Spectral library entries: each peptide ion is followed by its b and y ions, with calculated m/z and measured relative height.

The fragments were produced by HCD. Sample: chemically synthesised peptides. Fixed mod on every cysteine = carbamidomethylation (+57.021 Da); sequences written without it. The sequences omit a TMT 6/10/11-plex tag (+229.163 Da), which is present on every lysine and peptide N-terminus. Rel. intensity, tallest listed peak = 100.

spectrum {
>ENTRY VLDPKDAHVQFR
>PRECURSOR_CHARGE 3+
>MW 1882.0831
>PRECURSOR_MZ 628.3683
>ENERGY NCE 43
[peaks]
175.119: 47 (y1)
322.187: 12 (y2)
329.239: 66 (b1)
442.323: 30 (b2)
450.246: 14 (y3)
506.334: 4 (b5^2+)
549.314: 12 (y4)
557.350: 100 (b3)
563.847: 48 (b6^2+)
599.366: 11 (b7^2+)
615.351: 1 (y8^2+)
654.402: 4 (b4)
663.878: 15 (y9^2+)
667.895: 2 (b8^2+)
686.373: 10 (y5)
721.391: 4 (y10^2+)
757.410: 63 (y6)
872.437: 9 (y7)
1326.748: 1 (y9)
}

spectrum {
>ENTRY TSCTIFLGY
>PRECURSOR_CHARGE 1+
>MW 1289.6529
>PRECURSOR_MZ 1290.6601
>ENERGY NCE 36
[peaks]
331.218: 19 (b1)
418.250: 16 (b2)
578.281: 47 (b3)
679.328: 100 (b4)
792.412: 71 (b5)
939.481: 44 (b6)
1052.565: 7 (b7)
1109.586: 2 (b8)
}

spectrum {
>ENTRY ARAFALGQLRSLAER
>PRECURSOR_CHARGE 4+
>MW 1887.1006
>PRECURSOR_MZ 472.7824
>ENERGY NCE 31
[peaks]
175.119: 51 (y1)
229.158: 16 (b2^2+)
264.676: 3 (b3^2+)
301.207: 3 (b1)
338.211: 5 (b4^2+)
373.729: 8 (b5^2+)
375.199: 16 (y3)
430.271: 14 (b6^2+)
438.605: 22 (b10^3+)
458.782: 22 (b7^2+)
467.616: 11 (b11^3+)
486.783: 3 (y8^2+)
488.283: 16 (y4)
505.310: 11 (b12^3+)
515.294: 54 (y9^2+)
522.811: 43 (b8^2+)
528.989: 30 (b13^3+)
571.836: 46 (y10^2+)
572.004: 100 (b14^3+)
575.315: 32 (y5)
579.353: 14 (b9^2+)
607.354: 41 (y11^2+)
680.888: 11 (y12^2+)
716.407: 8 (y13^2+)
}

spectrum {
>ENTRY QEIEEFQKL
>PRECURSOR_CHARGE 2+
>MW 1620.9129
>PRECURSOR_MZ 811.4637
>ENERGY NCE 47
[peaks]
358.229: 73 (b1)
487.271: 100 (b2)
489.360: 14 (y2)
600.355: 26 (b3)
617.418: 6 (y3)
729.398: 29 (b4)
764.487: 5 (y4)
858.441: 18 (b5)
893.529: 3 (y5)
1005.509: 2 (b6)
1133.568: 2 (b7)
}

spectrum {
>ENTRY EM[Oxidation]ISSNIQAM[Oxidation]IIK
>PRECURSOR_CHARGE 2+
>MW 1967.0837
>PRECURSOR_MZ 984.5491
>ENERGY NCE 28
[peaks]
359.213: 24 (b1)
376.276: 100 (y1)
489.360: 43 (y2)
506.248: 14 (b2)
602.444: 14 (y3)
619.332: 19 (b3)
706.364: 14 (b4)
749.479: 10 (y4)
793.396: 10 (b5)
820.516: 14 (y5)
907.439: 14 (b6)
948.575: 24 (y6)
1020.523: 19 (b7)
1148.582: 14 (b8)
1175.702: 10 (y8)
1219.619: 5 (b9)
1262.734: 10 (y9)
1349.766: 10 (y10)
1366.654: 5 (b10)
1592.823: 5 (b12)
}